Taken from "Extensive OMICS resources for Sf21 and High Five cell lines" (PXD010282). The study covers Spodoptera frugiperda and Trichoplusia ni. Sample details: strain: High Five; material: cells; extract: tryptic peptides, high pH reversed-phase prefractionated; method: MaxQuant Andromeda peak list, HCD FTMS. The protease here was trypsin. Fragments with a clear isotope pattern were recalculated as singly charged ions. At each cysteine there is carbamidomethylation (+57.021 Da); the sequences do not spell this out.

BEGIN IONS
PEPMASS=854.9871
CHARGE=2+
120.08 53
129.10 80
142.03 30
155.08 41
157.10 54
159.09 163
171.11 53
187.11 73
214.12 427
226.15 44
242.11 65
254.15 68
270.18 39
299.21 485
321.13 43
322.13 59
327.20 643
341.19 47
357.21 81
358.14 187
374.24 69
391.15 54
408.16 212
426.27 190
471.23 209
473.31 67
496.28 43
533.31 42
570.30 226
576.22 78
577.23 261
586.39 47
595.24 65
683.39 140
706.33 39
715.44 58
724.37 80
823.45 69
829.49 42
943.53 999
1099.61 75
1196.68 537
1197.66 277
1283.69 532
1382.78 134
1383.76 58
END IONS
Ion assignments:
- 129.10: a1
- 155.08: internal-PG
- 157.10: b1
- 171.11: internal-GI
- 187.11: internal-VS
- 214.12: b2
- 242.11: internal-SPG
- 254.15: internal-PGV
- 299.21: a3
- 327.20: b3
- 357.21: y3-NH3
- 358.14: internal-PME
- 374.24: y3
- 426.27: b4
- 471.23: internal-PMEI
- 473.31: y4
- 570.30: internal-PMEIV
- 586.39: y5
- 683.39: y13-NH3^2
- 715.44: y6
- 943.53: y8
- 1099.61: y10
- 1196.68: y11
- 1283.69: y12
- 1382.78: y13
Call: [Carbamyl]-IGIVSPGVPMEIVLNK
Certainty: 0.90
PTMs: carbamylation on the N-terminus
Elemental formula: C77H133N19O22S
Theoretical neutral mass: 1707.9593 Da
Precursor mass error: +0.2 ppm
Bonds covered: 11 of 15
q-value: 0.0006
Protein's organism: Trichoplusia ni
Precursor neutral mass: 1707.960 Da
Residues the ladder does not order: G7-V8, P9-M10, L14-K16